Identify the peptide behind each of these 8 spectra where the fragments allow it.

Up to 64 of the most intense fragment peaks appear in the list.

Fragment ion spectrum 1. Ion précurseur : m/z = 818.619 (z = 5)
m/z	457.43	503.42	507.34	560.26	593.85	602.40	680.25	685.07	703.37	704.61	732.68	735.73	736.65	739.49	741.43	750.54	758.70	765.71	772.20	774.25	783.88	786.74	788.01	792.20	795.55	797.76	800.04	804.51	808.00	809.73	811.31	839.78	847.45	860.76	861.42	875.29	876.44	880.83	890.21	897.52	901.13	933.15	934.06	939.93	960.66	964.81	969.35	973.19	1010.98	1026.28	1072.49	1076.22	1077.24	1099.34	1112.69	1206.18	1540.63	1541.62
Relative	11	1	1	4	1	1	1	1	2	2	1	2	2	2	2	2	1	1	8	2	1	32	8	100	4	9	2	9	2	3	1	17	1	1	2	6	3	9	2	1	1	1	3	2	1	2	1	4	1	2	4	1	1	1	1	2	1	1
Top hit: [TMT6plex]-TGDWGEPSITLRPPNEATASTPVQYWQHHPEK[TMT6plex] selected as M+1
ID confidence: 0.95
Annotation:
- 839.78: y11++
- 772.20: b12++
- 875.29: b6
- 973.19: y23+++
- 890.21: y12++

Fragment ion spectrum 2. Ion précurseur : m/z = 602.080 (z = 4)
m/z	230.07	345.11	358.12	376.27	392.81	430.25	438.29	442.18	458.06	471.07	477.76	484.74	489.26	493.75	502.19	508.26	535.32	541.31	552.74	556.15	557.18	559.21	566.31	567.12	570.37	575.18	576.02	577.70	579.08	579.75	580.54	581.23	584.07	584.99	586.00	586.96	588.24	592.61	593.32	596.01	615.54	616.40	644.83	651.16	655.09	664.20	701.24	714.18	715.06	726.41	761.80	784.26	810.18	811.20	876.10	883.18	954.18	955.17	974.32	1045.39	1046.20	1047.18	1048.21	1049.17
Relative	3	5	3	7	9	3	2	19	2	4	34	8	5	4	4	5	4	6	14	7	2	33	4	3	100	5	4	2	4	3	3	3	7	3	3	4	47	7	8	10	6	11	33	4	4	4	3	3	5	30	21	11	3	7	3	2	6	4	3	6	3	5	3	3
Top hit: [TMT6plex]-DPNVEVAYIATQHPQHK[TMT6plex]
ID confidence: 0.99
Annotation:
- 588.24: y8++
- 477.76: b7++
- 559.21: b8++
- 644.83: y9++
- 726.41: y10++
- 761.80: y11++
- 442.18: b2
- 552.74: y7++
- 784.26: b5
- 392.81: y8+++ or b5++
- 484.74: y10+++
- 556.15: b3
- 376.27: y1
- 345.11: b1
- 358.12: y1-H2O
- 557.18: b3 isotope

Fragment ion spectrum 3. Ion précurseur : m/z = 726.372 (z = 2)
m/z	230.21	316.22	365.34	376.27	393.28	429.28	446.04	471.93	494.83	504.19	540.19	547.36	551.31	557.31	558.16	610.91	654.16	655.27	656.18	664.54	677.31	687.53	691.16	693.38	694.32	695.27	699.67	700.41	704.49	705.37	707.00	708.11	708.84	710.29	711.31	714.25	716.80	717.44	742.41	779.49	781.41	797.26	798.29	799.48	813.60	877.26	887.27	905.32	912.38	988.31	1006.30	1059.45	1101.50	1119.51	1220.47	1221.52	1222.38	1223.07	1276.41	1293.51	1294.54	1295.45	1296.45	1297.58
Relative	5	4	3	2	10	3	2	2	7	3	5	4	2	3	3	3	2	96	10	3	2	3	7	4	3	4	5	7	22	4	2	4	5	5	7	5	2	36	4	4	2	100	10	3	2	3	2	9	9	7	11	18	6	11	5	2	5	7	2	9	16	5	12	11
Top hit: [TMT6plex]-YFN[Deamidated]SYTLTGR
ID confidence: 0.99
Annotation:
- 797.26: y7
- 655.27: b3
- 717.44: parent-H2O++
- 1059.45: y9
- 1006.30: b6
- 1119.51: b7
- 656.18: b3 isotope
- 798.29: y7 isotope
- 393.28: b1
- 905.32: b5
- 912.38: y8
- 988.31: b6-H2O
- 1101.50: b7-H2O
- 710.29: y6
- 1220.47: b8
- 714.25: a4
- 540.19: b2
- 742.41: b4
- 547.36: y5
- 693.38: y6-NH3
- 429.28: y4-NH3
- 887.27: b5-H2O
- 1221.52: b8 isotope

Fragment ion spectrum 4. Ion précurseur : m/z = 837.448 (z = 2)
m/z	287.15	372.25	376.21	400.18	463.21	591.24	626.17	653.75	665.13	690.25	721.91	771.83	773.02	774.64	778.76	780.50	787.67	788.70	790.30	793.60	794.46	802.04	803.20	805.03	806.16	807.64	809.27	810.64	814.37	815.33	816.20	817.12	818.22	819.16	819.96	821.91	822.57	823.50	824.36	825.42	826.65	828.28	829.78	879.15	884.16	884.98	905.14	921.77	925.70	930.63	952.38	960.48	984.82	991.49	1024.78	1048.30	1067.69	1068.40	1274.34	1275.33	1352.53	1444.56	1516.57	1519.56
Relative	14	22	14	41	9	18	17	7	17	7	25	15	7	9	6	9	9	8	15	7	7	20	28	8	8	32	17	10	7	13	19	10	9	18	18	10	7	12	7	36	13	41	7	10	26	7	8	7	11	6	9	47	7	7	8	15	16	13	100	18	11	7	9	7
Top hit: [TMT6plex]-GIPEFW[Dioxidation]FTIFR
ID confidence: 0.90
Annotation:
- 1274.34: y9
- 828.28: parent-H2O++
- 400.18: b2
- 372.25: a2
- 1275.33: y9 isotope
- 665.13: y5-H2O
- 626.17: b4
- 1048.30: y7
- 287.15: b1
- 1352.53: b9
- 991.49: b6

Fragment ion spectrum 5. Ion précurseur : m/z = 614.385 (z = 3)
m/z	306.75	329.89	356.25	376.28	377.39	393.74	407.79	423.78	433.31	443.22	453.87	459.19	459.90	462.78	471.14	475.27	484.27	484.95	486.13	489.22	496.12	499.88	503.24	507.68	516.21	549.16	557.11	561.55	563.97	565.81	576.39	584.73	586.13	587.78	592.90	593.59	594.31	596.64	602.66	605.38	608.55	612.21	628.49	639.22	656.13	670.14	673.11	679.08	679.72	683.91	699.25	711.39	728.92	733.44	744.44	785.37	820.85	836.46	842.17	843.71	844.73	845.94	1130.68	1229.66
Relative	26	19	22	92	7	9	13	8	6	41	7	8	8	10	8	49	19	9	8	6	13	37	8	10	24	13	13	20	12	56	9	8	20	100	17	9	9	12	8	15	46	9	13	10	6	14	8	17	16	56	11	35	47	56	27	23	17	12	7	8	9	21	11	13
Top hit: K[TMT6plex]LDLFANVVHVK[TMT6plex]
ID confidence: 0.85
Next best: [TMT6plex]-KLDLFANVVHVK[TMT6plex] [0.15]
The fragments leave the site open.
Annotation for the first candidate:
- 376.28: y1
- 565.81: b8++
- 683.91: b10++
- 733.44: b11++
- 475.27: y2
- 608.55: parent-H2O+++
- 443.22: a2
- 711.39: y4
- 306.75: y3++
- 516.21: b7++
- 356.25: y4++
- 586.13: b3
- 1229.66: b9
- 628.49: y9++
- 1130.68: b8
- 699.25: b4
- 462.78: y6++
- 612.21: y3
- 594.31: y3-H2O
- 471.14: b2
- 459.19: b6++
- 423.78: b5++
- 453.87: y6-H2O++
- 377.39: y1 isotope

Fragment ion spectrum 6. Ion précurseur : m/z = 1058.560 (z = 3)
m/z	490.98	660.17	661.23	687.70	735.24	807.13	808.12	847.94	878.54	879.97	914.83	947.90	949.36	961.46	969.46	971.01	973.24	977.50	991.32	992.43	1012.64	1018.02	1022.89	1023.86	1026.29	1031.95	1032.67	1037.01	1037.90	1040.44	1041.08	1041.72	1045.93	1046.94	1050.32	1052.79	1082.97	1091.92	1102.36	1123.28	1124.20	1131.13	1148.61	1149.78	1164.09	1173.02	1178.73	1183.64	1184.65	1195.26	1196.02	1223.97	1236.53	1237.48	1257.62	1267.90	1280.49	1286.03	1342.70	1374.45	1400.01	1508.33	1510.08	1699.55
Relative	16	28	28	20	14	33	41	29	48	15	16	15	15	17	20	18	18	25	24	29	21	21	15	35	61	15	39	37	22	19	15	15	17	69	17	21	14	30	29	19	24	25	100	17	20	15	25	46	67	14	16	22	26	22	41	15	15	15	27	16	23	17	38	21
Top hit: [TMT6plex]-FNENITFGQLGTFTHN[Deamidated]MLAFGLNK[TMT6plex]
ID confidence: 0.40
Next best: [TMT6plex]-FNEN[Deamidated]ITFGQLGTFTHNMLAFGLNK[TMT6plex] [0.20]; [TMT6plex]-FN[Deamidated]ENITFGQLGTFTHNMLAFGLNK[TMT6plex] [0.10]
Annotation for the first candidate:
- 1148.61: b18++
- 1026.29: b16++
- 878.54: y6
- 1183.64: b19++
- 1257.62: b20++
- 807.13: y5
- 1091.92: b17++
- 660.17: y4
- 991.32: y7
- 1400.01: b23++
- 1052.79: parent-H2O+++
- 969.46: b15++
- 1164.09: y19++
- 1040.44: y17++
- 1374.45: y10
- 490.98: b2
- 1286.03: b21++
- 1280.49: b9
- 947.90: y15++
- 1082.97: b17-H2O++

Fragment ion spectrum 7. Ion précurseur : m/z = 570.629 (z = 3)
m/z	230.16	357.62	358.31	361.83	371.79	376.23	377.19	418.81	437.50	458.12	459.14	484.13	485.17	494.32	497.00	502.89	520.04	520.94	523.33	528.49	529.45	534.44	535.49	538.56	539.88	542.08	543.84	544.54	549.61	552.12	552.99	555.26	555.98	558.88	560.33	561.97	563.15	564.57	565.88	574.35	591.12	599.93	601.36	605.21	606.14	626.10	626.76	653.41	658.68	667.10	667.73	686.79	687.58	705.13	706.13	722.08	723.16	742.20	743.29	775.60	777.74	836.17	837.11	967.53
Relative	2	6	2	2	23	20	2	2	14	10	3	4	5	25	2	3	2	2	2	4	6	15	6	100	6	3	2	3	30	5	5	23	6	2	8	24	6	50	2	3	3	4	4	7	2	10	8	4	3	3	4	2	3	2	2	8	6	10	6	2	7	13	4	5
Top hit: [TMT6plex]-VEFHMNC[Carbamidomethyl]WK[TMT6plex] selected as M+1
ID confidence: 0.99
Annotation:
- 494.32: b6++
- 561.97: y2
- 371.79: b4++
- 376.23: y1
- 437.50: b5++
- 836.17: y4
- 626.10: y7++
- 742.20: b4
- 458.12: b2
- 722.08: y3
- 605.21: b3
- 743.29: b4 isotope
- 563.15: y2 isotope
- 837.11: y4 isotope
- 484.13: y5++
- 459.14: b2 isotope
- 377.19: y1 isotope
- 606.14: b3 isotope

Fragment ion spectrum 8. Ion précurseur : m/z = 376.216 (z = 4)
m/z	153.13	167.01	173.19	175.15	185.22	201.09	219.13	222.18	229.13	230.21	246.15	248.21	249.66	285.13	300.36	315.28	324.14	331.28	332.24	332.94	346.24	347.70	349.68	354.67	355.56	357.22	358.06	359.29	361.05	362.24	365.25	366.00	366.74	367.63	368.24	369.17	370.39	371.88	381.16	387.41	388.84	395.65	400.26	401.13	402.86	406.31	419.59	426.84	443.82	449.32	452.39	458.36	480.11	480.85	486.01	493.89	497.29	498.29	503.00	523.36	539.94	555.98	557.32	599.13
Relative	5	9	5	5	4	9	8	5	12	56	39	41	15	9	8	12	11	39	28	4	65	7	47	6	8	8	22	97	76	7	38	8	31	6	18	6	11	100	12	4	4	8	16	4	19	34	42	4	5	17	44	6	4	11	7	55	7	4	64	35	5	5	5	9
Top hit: [TMT6plex]-GIPH[Carbamidomethyl]LVTHDAR
ID confidence: 0.85
Annotation:
- 371.88: parent-H2O++++
- 361.05: y3
- 346.24: b4++
- 503.00: b7++
- 349.68: y6++
- 452.39: b6++
- 246.15: y2
- 406.31: y7++
- 402.86: b5++
- 400.26: b2
- 229.13: y2-NH3
- 599.13: y5
- 300.36: y5++
- 497.29: b3
- 362.24: y3 isotope
- 175.15: y1
- 401.13: b2 isotope

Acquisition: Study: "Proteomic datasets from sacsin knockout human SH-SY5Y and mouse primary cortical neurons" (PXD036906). The sample material stems from Mus musculus. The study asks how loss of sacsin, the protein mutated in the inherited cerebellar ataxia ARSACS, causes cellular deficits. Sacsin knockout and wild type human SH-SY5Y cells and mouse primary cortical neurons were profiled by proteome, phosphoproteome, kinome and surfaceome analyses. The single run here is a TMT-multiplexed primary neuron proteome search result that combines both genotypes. Proteolysis was carried out with trypsin. Fragmentation was carried out by CID. Fragment tolerance: 0.5 m/z.